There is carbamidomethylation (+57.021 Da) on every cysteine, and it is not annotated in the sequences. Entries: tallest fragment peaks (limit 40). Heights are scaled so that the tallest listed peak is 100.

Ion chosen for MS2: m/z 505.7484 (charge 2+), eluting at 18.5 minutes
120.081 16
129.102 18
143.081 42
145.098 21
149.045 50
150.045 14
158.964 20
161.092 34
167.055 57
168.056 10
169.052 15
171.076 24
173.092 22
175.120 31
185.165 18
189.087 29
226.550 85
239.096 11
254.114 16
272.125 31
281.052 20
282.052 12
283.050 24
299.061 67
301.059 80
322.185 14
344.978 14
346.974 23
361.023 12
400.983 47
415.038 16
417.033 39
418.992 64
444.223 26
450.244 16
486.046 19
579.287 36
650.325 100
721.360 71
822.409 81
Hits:
1. STTAAEQFR	0.99
Modifications: none | Chemical formula: C42H67N13O16 | Monoisotopic mass: 1009.4829 Da | Mass error: -0.6 ppm | Matched intensity: 36% | Bond coverage: 7 of 8 | Protein match: Cystathionine beta-lyase (FOMPIDRAFT_1145026, S8FT33) | Neutral mass: 1009.482 Da
Fragment matches:
650.33	y5
822.41	y7
721.36	y6
579.29	y4
161.09	a2
175.12	y1
272.13	b3-H2O
189.09	b2
171.08	b2-H2O
120.08	imm(F)
450.24	y3
322.19	y2

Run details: The sample was sourced from Fomitopsis pinicola. The proteins had been digested by trypsin. Instrument used: Orbitrap Exploris 480.